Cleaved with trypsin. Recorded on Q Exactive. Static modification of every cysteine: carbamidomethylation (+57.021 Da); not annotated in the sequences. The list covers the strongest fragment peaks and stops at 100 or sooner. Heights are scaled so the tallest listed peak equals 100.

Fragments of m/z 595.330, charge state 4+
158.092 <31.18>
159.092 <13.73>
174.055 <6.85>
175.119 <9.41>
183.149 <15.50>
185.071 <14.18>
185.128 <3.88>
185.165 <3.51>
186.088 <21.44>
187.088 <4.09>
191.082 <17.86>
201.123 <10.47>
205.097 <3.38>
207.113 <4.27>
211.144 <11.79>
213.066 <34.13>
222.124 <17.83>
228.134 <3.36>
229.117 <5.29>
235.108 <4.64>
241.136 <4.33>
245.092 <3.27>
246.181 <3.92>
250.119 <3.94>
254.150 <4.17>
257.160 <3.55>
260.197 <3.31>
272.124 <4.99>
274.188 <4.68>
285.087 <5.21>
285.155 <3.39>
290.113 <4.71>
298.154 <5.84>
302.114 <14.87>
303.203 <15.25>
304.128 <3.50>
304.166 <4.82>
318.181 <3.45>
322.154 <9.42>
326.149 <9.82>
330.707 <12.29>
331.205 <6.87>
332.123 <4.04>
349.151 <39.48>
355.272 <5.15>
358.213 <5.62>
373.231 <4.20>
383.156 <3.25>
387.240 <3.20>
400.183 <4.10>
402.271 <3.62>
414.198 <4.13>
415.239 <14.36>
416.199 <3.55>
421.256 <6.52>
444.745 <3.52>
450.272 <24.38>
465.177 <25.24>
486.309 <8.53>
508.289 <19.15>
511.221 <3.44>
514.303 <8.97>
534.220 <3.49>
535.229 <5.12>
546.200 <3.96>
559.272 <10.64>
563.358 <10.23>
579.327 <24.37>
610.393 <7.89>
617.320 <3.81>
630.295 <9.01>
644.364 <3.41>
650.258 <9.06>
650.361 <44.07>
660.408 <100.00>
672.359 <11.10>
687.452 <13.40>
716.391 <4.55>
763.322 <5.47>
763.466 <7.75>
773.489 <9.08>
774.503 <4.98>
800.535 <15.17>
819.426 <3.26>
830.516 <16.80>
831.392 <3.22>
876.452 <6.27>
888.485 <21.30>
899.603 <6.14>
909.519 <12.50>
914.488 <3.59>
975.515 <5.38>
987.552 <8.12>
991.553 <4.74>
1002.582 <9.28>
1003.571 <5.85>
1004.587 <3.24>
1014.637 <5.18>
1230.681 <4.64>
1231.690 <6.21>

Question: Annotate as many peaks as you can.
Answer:
y_1 +R: 175.119
y_2 +V: 274.188
y_3 +F: 421.256
y_4 +S: 508.289
y_5 +A: 579.327
y_6 +A: 650.361
y_9 +DLI: 991.553
b_5: 559.272
b_6 +I: 672.359
b_7 +F: 819.426
b_8 +G: 876.452
b_9 +V: 975.515
y_1-NH3: 158.092
y_2-NH3: 257.160
a_6: 644.364

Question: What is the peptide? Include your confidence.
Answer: DKSDLIFGVQQGVDLIAASFVR
Certainty: 99%
Alternative assignments: none found

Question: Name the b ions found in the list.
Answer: b5, b6, b7, b8 and b9.

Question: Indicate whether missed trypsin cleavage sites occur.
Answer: Total missed: 1 (after K2).

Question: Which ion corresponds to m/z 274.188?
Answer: That's y_2 at m/z 274.188, in other words the last 2 residues (VR), charge 1+.